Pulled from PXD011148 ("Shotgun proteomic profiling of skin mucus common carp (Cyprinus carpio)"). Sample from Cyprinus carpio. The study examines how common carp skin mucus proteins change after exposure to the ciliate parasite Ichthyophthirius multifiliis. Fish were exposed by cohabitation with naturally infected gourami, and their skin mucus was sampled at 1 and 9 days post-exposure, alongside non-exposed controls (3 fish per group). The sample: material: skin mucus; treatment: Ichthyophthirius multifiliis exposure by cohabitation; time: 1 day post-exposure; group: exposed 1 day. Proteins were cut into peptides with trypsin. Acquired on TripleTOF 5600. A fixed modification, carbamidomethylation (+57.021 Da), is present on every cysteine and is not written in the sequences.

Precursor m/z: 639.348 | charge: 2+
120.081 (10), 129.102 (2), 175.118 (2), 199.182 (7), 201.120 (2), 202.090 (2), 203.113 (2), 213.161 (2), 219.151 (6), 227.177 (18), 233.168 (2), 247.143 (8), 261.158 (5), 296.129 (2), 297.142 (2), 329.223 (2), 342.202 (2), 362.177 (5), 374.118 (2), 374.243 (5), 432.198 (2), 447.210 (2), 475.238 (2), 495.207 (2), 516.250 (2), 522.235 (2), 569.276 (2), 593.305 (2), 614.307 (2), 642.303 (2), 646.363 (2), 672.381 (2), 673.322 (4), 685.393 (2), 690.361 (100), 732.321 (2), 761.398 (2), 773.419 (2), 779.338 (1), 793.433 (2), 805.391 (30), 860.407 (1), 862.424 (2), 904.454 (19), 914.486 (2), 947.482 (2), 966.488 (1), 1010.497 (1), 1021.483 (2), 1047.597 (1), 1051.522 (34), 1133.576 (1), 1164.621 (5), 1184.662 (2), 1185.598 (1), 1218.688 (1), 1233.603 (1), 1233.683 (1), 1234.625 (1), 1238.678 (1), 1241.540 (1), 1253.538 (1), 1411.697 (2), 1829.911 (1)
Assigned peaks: {"120.081": "imm F", "175.118": "y(1)", "199.182": "a(2)", "219.151": "internal FV-CO", "227.177": "b(2)", "247.143": "internal FV", "261.158": "internal LF", "374.243": "b(3)", "516.250": "internal PSMTV", "593.305": "y(5)", "673.322": "y(6)-NH3", "685.393": "b(6)", "690.361": "y(6)", "805.391": "y(7)", "904.454": "y(8)", "1051.522": "y(9)", "1164.621": "y(10)"}
Top hit: ILFVDPSMTVR
Estimated probability: 0.99
Next best: n/a
Calculated mass: 1276.6849 Da
Explained intensity: 75%
Backbone bonds with an ion: 7 of 10
Measured neutral mass: 1276.681 Da
Stretches of unproven order: S7-V10